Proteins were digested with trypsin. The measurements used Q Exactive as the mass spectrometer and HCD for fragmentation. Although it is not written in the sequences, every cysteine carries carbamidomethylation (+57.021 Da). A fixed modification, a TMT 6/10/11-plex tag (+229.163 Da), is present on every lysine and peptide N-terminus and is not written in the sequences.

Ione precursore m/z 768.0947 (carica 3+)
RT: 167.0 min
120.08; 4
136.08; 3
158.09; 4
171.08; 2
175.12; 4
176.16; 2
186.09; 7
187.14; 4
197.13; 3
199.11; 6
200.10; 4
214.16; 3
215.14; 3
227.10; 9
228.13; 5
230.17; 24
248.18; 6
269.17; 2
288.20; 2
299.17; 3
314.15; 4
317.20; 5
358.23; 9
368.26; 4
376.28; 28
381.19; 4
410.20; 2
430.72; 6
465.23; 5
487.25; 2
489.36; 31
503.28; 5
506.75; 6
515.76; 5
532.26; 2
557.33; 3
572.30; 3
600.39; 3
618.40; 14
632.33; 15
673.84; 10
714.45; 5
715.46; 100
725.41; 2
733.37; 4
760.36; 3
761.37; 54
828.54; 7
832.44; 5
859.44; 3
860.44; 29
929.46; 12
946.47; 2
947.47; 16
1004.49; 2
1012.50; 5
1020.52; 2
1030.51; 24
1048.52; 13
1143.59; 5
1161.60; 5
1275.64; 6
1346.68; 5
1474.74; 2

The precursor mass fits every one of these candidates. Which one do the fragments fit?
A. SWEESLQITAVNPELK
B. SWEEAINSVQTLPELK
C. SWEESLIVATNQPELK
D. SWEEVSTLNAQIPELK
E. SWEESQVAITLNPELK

(D)

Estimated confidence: 99%
Peak assignments: 376.28 is y1+, 489.36 is y2+, 618.40 is y3+, 715.46 is y4+, 358.23 is y4++, 828.54 is y5+, 317.20 is b1+, 503.28 is b2+, 632.33 is b3+, 761.37 is b4+, 860.44 is b5+, 947.47 is b6+, 1048.52 is b7+, 1161.60 is b8+, 1275.64 is b9+, 1346.68 is b10+, 1474.74 is b11+, 600.39 is y3-H2O+, 929.46 is b6-H2O+, 1030.51 is b7-H2O+, 1143.59 is b8-H2O+, 733.37 is a4+, 832.44 is a5+, 1020.52 is a7+, 158.09 is int NA-CO, 186.09 is int NA, 187.14 is int TL-CO, 197.13 is int TL-H2O, 199.11 is int PE-CO, 200.10 is int AQ, 215.14 is int TL, 227.10 is int PE, 228.13 is int LN, 299.17 is int LNA, 314.15 is int NAQ, 230.17 is cleaved tag